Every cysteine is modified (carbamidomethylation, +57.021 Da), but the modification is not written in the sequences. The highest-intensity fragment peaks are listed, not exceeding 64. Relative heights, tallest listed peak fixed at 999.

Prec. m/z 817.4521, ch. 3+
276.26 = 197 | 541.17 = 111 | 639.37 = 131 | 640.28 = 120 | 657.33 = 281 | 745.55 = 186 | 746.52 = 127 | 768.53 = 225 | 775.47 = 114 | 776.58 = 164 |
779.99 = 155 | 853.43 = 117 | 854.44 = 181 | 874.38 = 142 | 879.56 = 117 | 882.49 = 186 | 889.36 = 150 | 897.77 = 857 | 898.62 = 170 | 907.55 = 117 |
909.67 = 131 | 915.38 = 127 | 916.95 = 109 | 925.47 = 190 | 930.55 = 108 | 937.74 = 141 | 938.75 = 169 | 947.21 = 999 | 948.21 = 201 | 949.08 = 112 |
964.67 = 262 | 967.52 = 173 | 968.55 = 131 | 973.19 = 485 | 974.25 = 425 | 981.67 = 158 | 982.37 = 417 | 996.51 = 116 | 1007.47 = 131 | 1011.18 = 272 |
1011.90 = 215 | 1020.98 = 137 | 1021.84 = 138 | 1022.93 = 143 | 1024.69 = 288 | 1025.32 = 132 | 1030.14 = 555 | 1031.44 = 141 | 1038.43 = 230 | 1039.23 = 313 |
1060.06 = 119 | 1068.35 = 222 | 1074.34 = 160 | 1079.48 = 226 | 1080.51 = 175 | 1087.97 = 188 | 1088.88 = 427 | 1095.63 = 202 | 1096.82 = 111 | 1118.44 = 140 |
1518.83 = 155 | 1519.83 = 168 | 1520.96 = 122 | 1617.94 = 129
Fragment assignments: y2+ +KE = 276.26, y7+ = 745.55, y9+ +GI = 915.38, y17++ = 897.77, y18++ +V = 947.21, y19++ +K = 1011.18, y20++ +N = 1068.35, y22+++ +TT = 779.99, b6+ = 657.33, b8+ +YF = 967.52, b16++ = 853.43, b19++ +GLS = 982.37, b6-H2O+ = 639.37, b19-H2O++ = 973.19, b9++ or b5-NH3+ = 541.17, b14++ or b22+++ = 768.53, b8+ M+1 = 968.55
Leading candidate: [Acetyl]-ATTNKVYFIAGGNRGIGLSLVKE 99%
Molecular formula: C110H180N30O33; Calculated monoisotopic mass: 2449.3329 Da; Error: +0.6 ppm; Backbone bonds with an ion: 10 of 22; From protein: Uncharacterized oxidoreductase C663.09c (SPCC663.09c, Q7Z9I2); Position in protein: 2-24; Stretches of unproven order: Y7-F8, I9-R14, G15-I16, G17-S19, L20-V21, K22-E23

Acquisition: Sample source (organism): Schizosaccharomyces pombe OY26. Experimental condition: strain: oy26; material: whole cell lysate; extract: in-gel digest with GluC. The proteins had been digested by Glu-C. For these measurements the instrument was LTQ Orbitrap Elite and fragmentation was done by CID. MS2 resolution: low (0.5 m/z tolerance).